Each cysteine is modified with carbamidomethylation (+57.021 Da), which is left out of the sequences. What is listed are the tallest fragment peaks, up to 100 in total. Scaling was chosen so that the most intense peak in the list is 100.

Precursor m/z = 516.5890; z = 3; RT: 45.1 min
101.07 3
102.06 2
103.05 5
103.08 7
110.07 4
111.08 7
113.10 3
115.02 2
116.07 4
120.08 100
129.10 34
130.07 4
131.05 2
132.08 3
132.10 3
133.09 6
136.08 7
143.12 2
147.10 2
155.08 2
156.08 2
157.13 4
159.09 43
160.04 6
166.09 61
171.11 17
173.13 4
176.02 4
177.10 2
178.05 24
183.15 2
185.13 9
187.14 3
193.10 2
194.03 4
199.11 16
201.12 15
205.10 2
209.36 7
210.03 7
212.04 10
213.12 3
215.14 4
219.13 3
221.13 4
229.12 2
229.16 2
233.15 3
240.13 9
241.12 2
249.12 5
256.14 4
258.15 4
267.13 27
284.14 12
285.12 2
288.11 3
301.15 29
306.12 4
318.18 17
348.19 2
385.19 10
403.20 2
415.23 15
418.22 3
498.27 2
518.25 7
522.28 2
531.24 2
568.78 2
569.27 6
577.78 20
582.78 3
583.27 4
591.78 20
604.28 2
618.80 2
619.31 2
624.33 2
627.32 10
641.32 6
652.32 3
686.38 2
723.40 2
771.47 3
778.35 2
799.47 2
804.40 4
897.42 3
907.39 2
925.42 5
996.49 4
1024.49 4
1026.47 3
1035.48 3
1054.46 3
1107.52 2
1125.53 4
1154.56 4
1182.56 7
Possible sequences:
1) KETGDSRGFGFVTF	90%
PTMs: none
Elemental formula: C70H102N18O22
Precursor error: +2.3 ppm
Intensity explained: 35%
Bond coverage: 6 of 13
Observed mass: 1546.745 Da
Residues the ladder does not order: K1-E2, T3-D5, S6-G10
Fragment assignments:
102.06,immonium E
120.08,immonium F
166.09,y1
240.13,b2-H2O
241.12,b2-NH3
249.12,y2-H2O
258.15,b2
267.13,y2
348.19,y3-H2O
418.22,int. RGFG
518.25,b10^2
531.24,b5
582.78,b11-H2O^2
583.27,b11-NH3^2
591.78,b11^2
641.32,b12^2
1035.48,b10
1154.56,a11
1182.56,b11

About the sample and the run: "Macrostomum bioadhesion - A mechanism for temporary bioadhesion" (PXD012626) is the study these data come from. The sample material stems from Macrostomum lignano. The sample: strain: DV1; material: tail tissue; extract: deglycosylated. Digestion enzyme: Lys-N. MS/MS on Q Exactive, fragmentation by HCD.